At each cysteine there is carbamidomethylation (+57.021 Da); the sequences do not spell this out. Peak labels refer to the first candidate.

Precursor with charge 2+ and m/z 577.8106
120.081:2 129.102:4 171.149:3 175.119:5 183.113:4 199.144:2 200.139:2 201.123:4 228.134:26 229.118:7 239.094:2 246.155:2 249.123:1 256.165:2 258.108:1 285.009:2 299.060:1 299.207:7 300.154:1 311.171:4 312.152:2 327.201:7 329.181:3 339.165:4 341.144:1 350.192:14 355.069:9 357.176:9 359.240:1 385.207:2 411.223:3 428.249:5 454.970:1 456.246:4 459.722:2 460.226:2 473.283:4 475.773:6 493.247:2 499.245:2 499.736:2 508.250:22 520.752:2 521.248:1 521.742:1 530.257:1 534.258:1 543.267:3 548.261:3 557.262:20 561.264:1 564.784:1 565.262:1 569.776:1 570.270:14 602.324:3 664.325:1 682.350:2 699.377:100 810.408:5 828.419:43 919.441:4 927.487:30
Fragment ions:
m/z 175.119: y1
m/z 246.155: y2
m/z 359.240: y3
m/z 473.283: y4
m/z 602.324: y5
m/z 699.377: y6
m/z 350.192: y6 2+
m/z 828.419: y7
m/z 927.487: y8
m/z 228.134: b3
m/z 327.201: b4
m/z 456.246: b5
m/z 810.408: y7-H2O
m/z 664.325: b7-H2O
m/z 200.139: a3
m/z 299.207: a4
m/z 428.249: a5
m/z 171.149: int VV-CO
m/z 199.144: int VV
m/z 201.123: int VE-CO
m/z 229.118: int VE
m/z 256.165: int GVV
m/z 339.165: int ENL-H2O
m/z 341.144: int PEN
m/z 357.176: int ENL
m/z 385.207: int GVVE
Peptide call: AGVVEPENLAR (0.99)
Monoisotopic mass: 1153.6091 Da; Cleavages seen: 8 of 10; Protein: Probable thioesterase PNKD (PNKD, Q8N490); Position in protein: 301-311; Measured neutral mass: 1153.607 Da; Order taken from the database: A1-V3

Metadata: Origin (species): Homo sapiens. Fragmentation: HCD.